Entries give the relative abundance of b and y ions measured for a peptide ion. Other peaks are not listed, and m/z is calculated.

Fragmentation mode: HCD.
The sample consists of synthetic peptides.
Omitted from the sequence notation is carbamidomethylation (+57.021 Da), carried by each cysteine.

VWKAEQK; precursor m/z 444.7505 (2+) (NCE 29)
x 147.1128 h 12 ann y1
x 275.1714 h 12 ann y2
x 286.1550 h 22 ann b2
x 302.1767 h 5 ann y5^2
x 395.2163 h 37 ann y6^2
x 404.2140 h 6 ann y3
x 475.2511 h 44 ann y4
x 485.2871 h 3 ann b4
x 603.3461 h 100 ann y5
x 614.3297 h 4 ann b5
x 789.4254 h 34 ann y6

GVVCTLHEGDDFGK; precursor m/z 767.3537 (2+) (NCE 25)
x 147.1128 h 9 ann y1
x 157.0972 h 8 ann b2
x 204.1343 h 24 ann y2
x 256.1656 h 14 ann b3
x 351.2027 h 48 ann y3
x 416.1962 h 5 ann b4
x 452.6934 h 1 ann y8^2
x 466.2296 h 18 ann y4
x 509.2354 h 2 ann y9^2
x 517.2439 h 5 ann b5
x 559.7593 h 4 ann y10^2
x 581.2566 h 3 ann y5
x 630.3279 h 6 ann b6
x 638.2780 h 21 ann y6
x 639.7746 h 60 ann y11^2
x 689.3088 h 100 ann y12^2
x 738.8430 h 5 ann y13^2
x 896.4294 h 16 ann b8
x 904.3795 h 52 ann y8
x 953.4509 h 2 ann b9
x 1017.4636 h 22 ann y9
x 1068.4779 h 19 ann b10
x 1118.5112 h 24 ann y10
x 1183.5048 h 40 ann b11
x 1278.5419 h 33 ann y11
x 1330.5732 h 19 ann b12
x 1377.6104 h 8 ann y12
x 1387.5947 h 13 ann b13

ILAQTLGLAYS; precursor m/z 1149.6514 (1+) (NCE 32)
x 227.1754 h 62 ann b2
x 269.1132 h 14 ann y2
x 298.2125 h 40 ann b3
x 340.1503 h 5 ann y3
x 426.2711 h 44 ann b4
x 527.3188 h 93 ann b5
x 623.3399 h 13 ann y6
x 640.4028 h 35 ann b6
x 697.4243 h 100 ann b7
x 724.3876 h 7 ann y7
x 810.5084 h 27 ann b8
x 881.5455 h 23 ann b9

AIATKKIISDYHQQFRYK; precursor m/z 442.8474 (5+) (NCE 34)
x 147.1128 h 100 ann y1
x 185.1284 h 56 ann b2
x 205.1392 h 3 ann b6^3
x 256.1656 h 5 ann b3
x 310.1761 h 16 ann y2
x 336.1788 h 15 ann y7^3
x 390.5332 h 20 ann y8^3
x 435.2350 h 13 ann y6^2
x 466.2773 h 19 ann y3
x 503.7645 h 66 ann y7^2
x 533.2756 h 5 ann y12^3
x 533.2947 h 5 ann b14^3
x 575.9739 h 5 ann y13^3
x 585.2961 h 65 ann y8^2
x 613.3456 h 38 ann y4
x 618.6722 h 9 ann y14^3
x 642.8096 h 24 ann y9^2
x 652.3548 h 10 ann y15^3
x 676.0338 h 9 ann y16^3
x 686.3256 h 90 ann y10^2
x 741.4042 h 42 ann y5
x 742.8677 h 44 ann y11^2
x 799.4097 h 25 ann y12^2
x 863.4572 h 30 ann y13^2
x 869.4628 h 47 ann y6
x 1006.5217 h 12 ann y7
x 1169.5851 h 7 ann y8
x 1371.6440 h 6 ann y10

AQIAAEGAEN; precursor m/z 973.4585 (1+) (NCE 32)
x 133.0608 h 6 ann y1
x 200.1030 h 100 ann b2
x 262.1034 h 14 ann y2
x 313.1870 h 65 ann b3
x 333.1405 h 4 ann y3
x 384.2242 h 35 ann b4
x 390.1619 h 8 ann y4
x 455.2613 h 17 ann b5
x 519.2045 h 9 ann y5
x 584.3038 h 9 ann b6
x 590.2416 h 8 ann y6
x 641.3253 h 9 ann b7
x 661.2787 h 3 ann y7
x 712.3624 h 6 ann b8
x 774.3629 h 1 ann y8
x 841.4050 h 1 ann b9

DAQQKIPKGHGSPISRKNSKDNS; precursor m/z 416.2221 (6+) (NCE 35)
x 106.0499 h 90 ann y1
x 187.0713 h 62 ann b2
x 220.0928 h 9 ann y2
x 286.1454 h 9 ann b5^2
x 315.1299 h 28 ann b3
x 368.5367 h 18 ann b10^3
x 387.5439 h 18 ann b11^3
x 415.8897 h 66 ann y11^3
x 416.5546 h 37 ann b12^3
x 443.1885 h 26 ann b4
x 509.5938 h 9 ann y14^3
x 518.2625 h 100 ann y9^2
x 528.6010 h 10 ann y15^3
x 552.3015 h 7 ann b10^2
x 571.2993 h 69 ann y16^3
x 574.8046 h 55 ann y10^2
x 580.8122 h 8 ann b11^2
x 603.6503 h 23 ann y17^3
x 623.3309 h 94 ann y11^2
x 624.3282 h 35 ann b12^2
x 666.8469 h 9 ann y12^2
x 684.3675 h 12 ann b6
x 695.3577 h 20 ann y13^2
x 792.3979 h 10 ann y15^2

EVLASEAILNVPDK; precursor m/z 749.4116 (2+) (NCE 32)
x 147.1128 h 10 ann y1
x 229.1183 h 70 ann b2
x 262.1397 h 10 ann y2
x 342.2024 h 26 ann b3
x 359.1925 h 100 ann y3
x 413.2395 h 7 ann b4
x 458.2609 h 19 ann y4
x 500.2715 h 2 ann b5
x 572.3038 h 20 ann y5
x 629.3141 h 3 ann b6
x 685.3879 h 34 ann y6
x 700.3512 h 7 ann b7
x 798.4720 h 27 ann y7
x 813.4352 h 4 ann b8
x 869.5091 h 30 ann y8
x 926.5193 h 1 ann b9
x 998.5517 h 16 ann y9
x 1040.5623 h 1 ann b10
x 1085.5837 h 43 ann y10
x 1156.6208 h 30 ann y11
x 1269.7048 h 15 ann y12

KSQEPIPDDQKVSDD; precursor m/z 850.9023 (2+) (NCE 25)
x 216.1343 h 2 ann b2
x 249.0717 h 2 ann y2
x 336.1038 h 2 ann y3
x 344.1928 h 3 ann b3
x 435.1722 h 4 ann y4
x 473.2354 h 17 ann b4
x 563.2672 h 5 ann y5
x 633.8199 h 5 ann b11^2
x 683.3541 h 100 ann b12^2
x 683.3723 h 100 ann b6
x 691.3257 h 14 ann y6
x 726.8701 h 13 ann b13^2
x 743.3388 h 2 ann y13^2
x 784.3835 h 38 ann b14^2
x 786.8549 h 4 ann y14^2
x 806.3527 h 7 ann y7
x 895.4520 h 7 ann b8
x 1010.4789 h 19 ann b9
x 1018.4324 h 38 ann y9
x 1131.5165 h 1 ann y10
x 1138.5375 h 7 ann b10
x 1228.5692 h 18 ann y11
x 1266.6324 h 5 ann b11
x 1357.6118 h 1 ann y12
x 1365.7009 h 1 ann b12
x 1572.7024 h 1 ann y14

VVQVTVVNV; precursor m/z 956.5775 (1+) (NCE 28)
x 426.2711 h 85 ann b4
x 527.3188 h 20 ann b5
x 531.3137 h 12 ann y5
x 626.3872 h 26 ann b6
x 839.4985 h 100 ann b8

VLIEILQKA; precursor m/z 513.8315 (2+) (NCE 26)
x 213.1598 h 60 ann b2
x 218.1499 h 11 ann y2
x 286.6920 h 1 ann y5^2
x 326.2438 h 8 ann b3
x 346.2085 h 8 ann y3
x 407.7553 h 16 ann y7^2
x 455.2864 h 10 ann b4
x 459.2926 h 13 ann y4
x 464.2973 h 4 ann y8^2
x 469.3077 h 7 ann b8^2
x 568.3705 h 8 ann b5
x 572.3766 h 23 ann y5
x 681.4545 h 4 ann b6
x 701.4192 h 46 ann y6
x 809.5131 h 3 ann b7
x 814.5033 h 100 ann y7
x 927.5873 h 16 ann y8

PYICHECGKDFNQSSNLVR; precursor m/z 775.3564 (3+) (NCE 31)
x 175.1190 h 45 ann y1
x 261.1234 h 100 ann b2
x 274.1874 h 8 ann y2
x 374.2074 h 21 ann b3
x 387.2714 h 5 ann y3
x 501.3144 h 9 ann y4
x 534.2381 h 9 ann b4
x 573.2469 h 13 ann b9^2
x 588.3464 h 33 ann y5
x 630.7604 h 29 ann b10^2
x 671.2970 h 13 ann b5
x 675.3784 h 65 ann y6
x 682.8495 h 8 ann y12^2
x 704.2947 h 21 ann b11^2
x 761.3161 h 11 ann b12^2
x 762.8648 h 16 ann y13^2
x 800.3396 h 13 ann b6
x 803.4370 h 47 ann y7
x 825.3454 h 8 ann b13^2
x 827.3861 h 17 ann y14^2
x 895.9156 h 51 ann y15^2
x 912.3774 h 4 ann b15^2
x 917.4799 h 38 ann y8
x 960.3702 h 8 ann b7
x 975.9309 h 59 ann y16^2
x 1032.4729 h 45 ann y17^2
x 1064.5483 h 37 ann y9
x 1114.0046 h 18 ann y18^2
x 1145.4867 h 5 ann b9
x 1179.5753 h 34 ann y10
x 1260.5135 h 6 ann b10
x 1364.6917 h 10 ann y12
x 1524.7224 h 6 ann y13

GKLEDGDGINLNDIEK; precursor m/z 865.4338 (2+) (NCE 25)
x 147.1128 h 24 ann y1
x 186.1237 h 45 ann b2
x 276.1554 h 36 ann y2
x 299.2078 h 27 ann b3
x 389.2395 h 30 ann y3
x 428.2504 h 31 ann b4
x 504.2664 h 17 ann y4
x 543.2773 h 100 ann b5
x 600.2988 h 8 ann b6
x 618.3093 h 26 ann y5
x 671.3177 h 13 ann b13^2
x 715.3257 h 59 ann b7
x 716.3336 h 13 ann y13^2
x 727.8597 h 4 ann b14^2
x 731.3934 h 16 ann y6
x 772.3472 h 4 ann b8
x 772.8755 h 38 ann y14^2
x 792.3810 h 7 ann b15^2
x 836.9230 h 9 ann y15^2
x 845.4363 h 64 ann y7
x 885.4312 h 40 ann b9
x 958.5204 h 10 ann y8
x 999.4742 h 13 ann b10
x 1015.5419 h 75 ann y9
x 1112.5582 h 18 ann b11
x 1130.5688 h 14 ann y10
x 1187.5902 h 100 ann y11
x 1226.6012 h 9 ann b12
x 1302.6172 h 55 ann y12
x 1341.6281 h 26 ann b13
x 1431.6598 h 49 ann y13
x 1454.7122 h 24 ann b14
x 1544.7439 h 37 ann y14
x 1583.7548 h 23 ann b15

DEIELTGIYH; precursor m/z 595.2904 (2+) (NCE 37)
x 156.0768 h 100 ann y1
x 245.0768 h 82 ann b2
x 295.6503 h 1 ann y5^2
x 319.1401 h 61 ann y2
x 358.1609 h 11 ann b3
x 432.2242 h 5 ann y3
x 487.2035 h 4 ann b4
x 489.2456 h 15 ann y4
x 590.2933 h 17 ann y5
x 703.3774 h 15 ann y6
x 832.4199 h 10 ann y7
x 945.5040 h 2 ann y8